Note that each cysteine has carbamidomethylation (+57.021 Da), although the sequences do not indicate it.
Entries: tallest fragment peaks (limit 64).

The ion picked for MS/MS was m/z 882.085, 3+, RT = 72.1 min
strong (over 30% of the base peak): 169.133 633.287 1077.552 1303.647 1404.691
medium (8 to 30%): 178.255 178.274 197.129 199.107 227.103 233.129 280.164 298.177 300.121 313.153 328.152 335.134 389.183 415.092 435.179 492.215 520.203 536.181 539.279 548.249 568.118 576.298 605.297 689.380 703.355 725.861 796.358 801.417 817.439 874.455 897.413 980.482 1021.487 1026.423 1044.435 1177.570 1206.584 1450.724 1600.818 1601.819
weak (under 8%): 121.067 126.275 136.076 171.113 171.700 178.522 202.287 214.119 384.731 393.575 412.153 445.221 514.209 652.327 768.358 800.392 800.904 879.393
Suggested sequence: PSDYGIYTM[Oxidation]PVTPEPYQLCAVAR
Est. probability: 0.99
Backbone bonds with an ion: 14 of 22; Protein: Cytochrome P450 2D26 (Cyp2d26, Q8CIM7); Measured neutral mass: 2643.233 Da
Peak labels: immonium Y (136.076) | internal-PV-CO (169.133) | internal-GI (171.113) | internal-PV (197.129) | internal-TP (199.107) | internal-PE (227.103) | internal-PVT-H2O (280.164) | internal-PVT (298.177) | b3 (300.121) | internal-TPE (328.152) | internal-PYQ (389.183) | internal-YTM[Oxidation] (412.153) | b5 (520.203) | y9++ (539.279) | y5 (576.298) | a6 (605.297) | b6 (633.287) | y11++ (652.327) | y6 (689.380) | a7 (768.358) | b7 (796.358) | y14++ (800.904) | y7 (817.439) | b8-H2O (879.393) | b8 (897.413) | y8 (980.482) | b9-H2O (1026.423) | b9 (1044.435) | y9 (1077.552) | y10 (1206.584) | y11 (1303.647) | y12 (1404.691) | y14 (1600.818) | y14 M+1 (1601.819)

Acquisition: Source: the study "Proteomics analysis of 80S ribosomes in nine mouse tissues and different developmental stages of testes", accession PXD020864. Organism: Mus musculus. Conditions of this sample: material: liver; time: adult; extract: 80S ribosome (monosome) proteins. Enzymatic digestion was performed using trypsin. Fragment spectra were generated by HCD and measured on Orbitrap Fusion Lumos.